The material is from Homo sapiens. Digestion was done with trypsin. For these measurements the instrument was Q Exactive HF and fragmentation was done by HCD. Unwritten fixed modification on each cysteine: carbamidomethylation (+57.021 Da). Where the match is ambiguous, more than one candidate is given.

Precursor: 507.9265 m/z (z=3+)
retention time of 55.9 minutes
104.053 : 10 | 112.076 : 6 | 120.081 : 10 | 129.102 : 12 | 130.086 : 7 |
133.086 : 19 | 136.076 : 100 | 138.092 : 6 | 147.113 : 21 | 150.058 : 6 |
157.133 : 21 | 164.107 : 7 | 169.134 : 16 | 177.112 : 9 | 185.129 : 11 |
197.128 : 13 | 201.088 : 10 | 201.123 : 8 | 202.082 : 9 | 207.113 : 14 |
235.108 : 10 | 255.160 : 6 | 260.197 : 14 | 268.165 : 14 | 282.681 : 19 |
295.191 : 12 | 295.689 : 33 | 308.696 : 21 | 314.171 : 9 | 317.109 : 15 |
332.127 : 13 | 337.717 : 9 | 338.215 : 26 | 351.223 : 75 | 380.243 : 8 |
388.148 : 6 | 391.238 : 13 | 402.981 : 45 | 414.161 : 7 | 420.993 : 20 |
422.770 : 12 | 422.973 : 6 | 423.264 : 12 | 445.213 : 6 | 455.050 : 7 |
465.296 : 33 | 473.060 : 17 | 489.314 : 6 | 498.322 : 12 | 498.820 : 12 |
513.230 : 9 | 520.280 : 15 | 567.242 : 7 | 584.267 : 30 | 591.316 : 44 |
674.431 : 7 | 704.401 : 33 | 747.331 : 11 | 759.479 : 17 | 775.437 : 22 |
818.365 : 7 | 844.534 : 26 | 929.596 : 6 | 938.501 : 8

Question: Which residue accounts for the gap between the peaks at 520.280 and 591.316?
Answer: The gap comes to 71.036. The residue that fits is alanine (A), residue mass 71.037.

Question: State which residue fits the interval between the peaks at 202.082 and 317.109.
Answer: The gap is 115.027, which matches aspartate (D), residue mass 115.027.

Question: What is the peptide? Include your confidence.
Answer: SNDPVAYALAEMLK
Assignment confidence: confident, 99%
Next best: none in contention

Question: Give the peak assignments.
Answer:
immonium M: 104.053
y_1-H2O: 129.102
y_1-NH3: 130.086
immonium Y: 136.076
y_1: 147.113
b_2: 202.082
y_2: 260.197
internal PVA: 268.165
internal LAE: 314.171
b_3: 317.109
internal AEM: 332.127
y_3: 391.238
b_4: 414.161
internal LAEM: 445.213
b_5: 513.230
y_4: 520.280
b_6-NH3: 567.242
b_6: 584.267
y_5: 591.316
y_6: 704.401
b_7: 747.331
y_7: 775.437
b_8: 818.365
y_8: 938.501

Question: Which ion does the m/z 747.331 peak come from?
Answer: m/z 747.331 represents b_7, namely the first 7 residues (SNDPVAY), charge 1+.

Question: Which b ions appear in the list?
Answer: b2, b3, b4, b5, b6, b7 and b8.

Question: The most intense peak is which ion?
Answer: m/z 136.076 = immonium Y; the immonium ion of tyrosine.